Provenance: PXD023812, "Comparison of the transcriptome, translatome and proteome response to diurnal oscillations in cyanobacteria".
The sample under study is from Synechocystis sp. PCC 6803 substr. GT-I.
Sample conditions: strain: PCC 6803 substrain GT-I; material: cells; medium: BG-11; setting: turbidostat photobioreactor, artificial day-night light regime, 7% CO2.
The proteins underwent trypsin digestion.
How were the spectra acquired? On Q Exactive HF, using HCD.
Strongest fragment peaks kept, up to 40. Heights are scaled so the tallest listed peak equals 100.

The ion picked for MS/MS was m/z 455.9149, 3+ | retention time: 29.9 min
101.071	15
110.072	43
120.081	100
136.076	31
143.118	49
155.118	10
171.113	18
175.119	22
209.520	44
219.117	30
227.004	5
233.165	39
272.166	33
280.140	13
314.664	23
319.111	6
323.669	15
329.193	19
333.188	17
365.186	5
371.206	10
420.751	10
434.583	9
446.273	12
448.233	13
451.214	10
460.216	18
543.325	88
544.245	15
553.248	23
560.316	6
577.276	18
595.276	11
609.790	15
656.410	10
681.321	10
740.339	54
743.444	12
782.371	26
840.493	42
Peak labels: 175.119 [y1]; 333.188 [y3]; 446.273 [y4]; 543.325 [y5]; 272.166 [y5++]; 656.410 [y6]; 743.444 [y7]; 840.493 [y8]; 420.751 [y8++]; 560.316 [y11++]; 219.117 [a2]; 434.583 [precursor-CH4SO+++]; 280.140 [internal AAH]; 110.072 [immonium H]
Sequence: M(ox)VAAHPSLPLGTR
Confidence: very high
Modifications: oxidation on M1; Chemical formula: C59H100N18O17S; Theoretical neutral mass: 1364.7235 Da; Intensity explained: 36%; Bond coverage: 8 of 12; Protein match: Uncharacterized protein ssl3177 (ssl3177, P73455); Neutral mass: 1364.723 Da